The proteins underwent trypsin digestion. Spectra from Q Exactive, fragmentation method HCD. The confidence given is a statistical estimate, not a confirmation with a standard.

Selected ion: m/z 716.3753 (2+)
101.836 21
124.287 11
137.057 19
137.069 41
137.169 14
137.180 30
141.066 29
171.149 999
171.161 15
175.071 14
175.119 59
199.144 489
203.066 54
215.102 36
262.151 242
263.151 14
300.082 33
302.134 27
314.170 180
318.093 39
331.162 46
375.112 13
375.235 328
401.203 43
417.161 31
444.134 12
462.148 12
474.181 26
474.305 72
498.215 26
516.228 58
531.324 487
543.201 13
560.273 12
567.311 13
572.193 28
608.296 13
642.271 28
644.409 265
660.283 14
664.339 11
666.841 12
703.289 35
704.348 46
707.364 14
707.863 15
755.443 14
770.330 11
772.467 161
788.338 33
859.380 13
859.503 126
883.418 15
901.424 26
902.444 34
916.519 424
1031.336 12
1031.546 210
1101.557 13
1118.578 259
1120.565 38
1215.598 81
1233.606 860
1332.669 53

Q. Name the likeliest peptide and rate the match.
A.
#1 VVDSDGSQLGVISR (confidence 99%)

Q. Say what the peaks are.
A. 175.12 = y1 | 262.15 = y2 | 375.24 = y3 | 474.31 = y4 | 531.32 = y5 | 644.41 = y6 | 772.47 = y7 | 859.50 = y8 | 916.52 = y9 | 1031.55 = y10 | 1118.58 = y11 | 1233.61 = y12 | 1332.67 = y13 | 666.84 = y13 2+ | 199.14 = b2 | 314.17 = b3 | 401.20 = b4 | 516.23 = b5 | 660.28 = b7 | 788.34 = b8 | 901.42 = b9 | 755.44 = y7-NH3 | 1101.56 = y11-NH3 | 1215.60 = y12-H2O | 608.30 = y12-H2O 2+ | 498.22 = b5-H2O | 642.27 = b7-H2O | 770.33 = b8-H2O | 883.42 = b9-H2O | 171.15 = a2 | 707.36 = p-H2O 2+ | 707.86 = p-NH3 2+ | 175.07 = internal DS-CO | 203.07 = internal DS | 215.10 = internal VD | 300.08 = internal DSD-H2O | 302.13 = internal VDS | 318.09 = internal DSD | 375.11 = internal DSDG | 417.16 = internal VDSD

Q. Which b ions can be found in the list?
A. b2, b3, b4, b5, b7, b8 and b9.

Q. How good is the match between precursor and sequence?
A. The calculated m/z is 716.3755, so the error is -0.3 ppm.